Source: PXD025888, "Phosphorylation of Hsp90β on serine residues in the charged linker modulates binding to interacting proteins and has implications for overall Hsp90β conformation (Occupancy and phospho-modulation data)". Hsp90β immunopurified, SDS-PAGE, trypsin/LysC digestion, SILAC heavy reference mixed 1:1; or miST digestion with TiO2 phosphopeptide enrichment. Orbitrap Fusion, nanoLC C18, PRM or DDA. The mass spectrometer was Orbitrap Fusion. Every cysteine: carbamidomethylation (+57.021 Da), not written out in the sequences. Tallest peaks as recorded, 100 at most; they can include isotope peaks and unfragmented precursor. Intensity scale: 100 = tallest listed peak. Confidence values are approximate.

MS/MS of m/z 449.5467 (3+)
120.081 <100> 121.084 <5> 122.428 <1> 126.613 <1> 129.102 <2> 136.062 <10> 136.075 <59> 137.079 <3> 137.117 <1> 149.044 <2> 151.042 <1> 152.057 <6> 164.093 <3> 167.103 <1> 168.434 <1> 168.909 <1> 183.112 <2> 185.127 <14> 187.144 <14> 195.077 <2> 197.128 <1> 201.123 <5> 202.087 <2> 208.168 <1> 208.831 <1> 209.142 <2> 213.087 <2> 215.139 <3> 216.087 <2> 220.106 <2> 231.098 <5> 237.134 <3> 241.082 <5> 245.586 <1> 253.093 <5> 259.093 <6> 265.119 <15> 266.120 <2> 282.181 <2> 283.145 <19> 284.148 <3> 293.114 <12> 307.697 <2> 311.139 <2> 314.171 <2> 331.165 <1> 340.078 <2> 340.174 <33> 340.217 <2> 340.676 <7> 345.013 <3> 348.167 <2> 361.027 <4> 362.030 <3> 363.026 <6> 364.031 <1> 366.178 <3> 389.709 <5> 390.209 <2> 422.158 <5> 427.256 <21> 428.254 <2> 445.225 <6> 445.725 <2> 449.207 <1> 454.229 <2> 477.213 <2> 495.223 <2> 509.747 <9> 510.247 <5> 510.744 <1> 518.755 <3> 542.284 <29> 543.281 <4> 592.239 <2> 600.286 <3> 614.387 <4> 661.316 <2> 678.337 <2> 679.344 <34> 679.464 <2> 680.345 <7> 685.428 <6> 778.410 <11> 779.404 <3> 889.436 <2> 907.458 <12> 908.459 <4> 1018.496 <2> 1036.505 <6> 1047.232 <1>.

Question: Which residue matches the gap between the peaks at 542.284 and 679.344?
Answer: Delta = 137.060; match: histidine (H) (residue mass 137.059).

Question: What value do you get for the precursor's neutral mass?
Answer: Neutral mass = 3 × (m/z − 1.00728) = 1345.618 Da.

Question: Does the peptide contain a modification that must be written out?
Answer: Yes, the following: a heavy SILAC label on R10.

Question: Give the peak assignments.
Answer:
y1	185.127
y2	314.171
y3	427.256
y4	542.284
y5	679.344
y5^2	340.174
y6	778.410
y6^2	389.709
y7	907.458
y7^2	454.229
y8	1036.505
y8^2	518.755
y9^2	600.286
b2	311.139
y5-18^2	331.165
y7-18	889.436
y7-18^2	445.225
y8-18	1018.496
y8-18^2	509.747
a2	283.145
internal VH-28	209.142
internal EE-28	231.098
internal VH	237.134
internal EE-18	241.082
internal HD	253.093
internal EE	259.093
internal YE-28	265.119
internal YE	293.114
internal EVH-18	348.167
internal EVH	366.178
internal YEE	422.158
internal EEVH	495.223
imm(F)	120.081
imm(Y)	136.075
imm(F) iso1	121.084
imm(Y) iso1	137.079
internal YE-28 iso1	266.120
a2 iso1	284.148
y5^2 iso1	340.676
y6^2 iso1	390.209
y3 iso1	428.254
y7-18^2 iso1	445.725
y8-18^2 iso1	510.247
y8-18^2 iso2	510.744
y4 iso1	543.281
y5 iso1	680.345
y6 iso1	779.404
y7 iso1	908.459

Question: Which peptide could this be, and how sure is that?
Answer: FYEEVHDLER(+10) 0.99

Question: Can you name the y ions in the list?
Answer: y1, y2, y3, y4, y5, y6, y7, y8 and y9.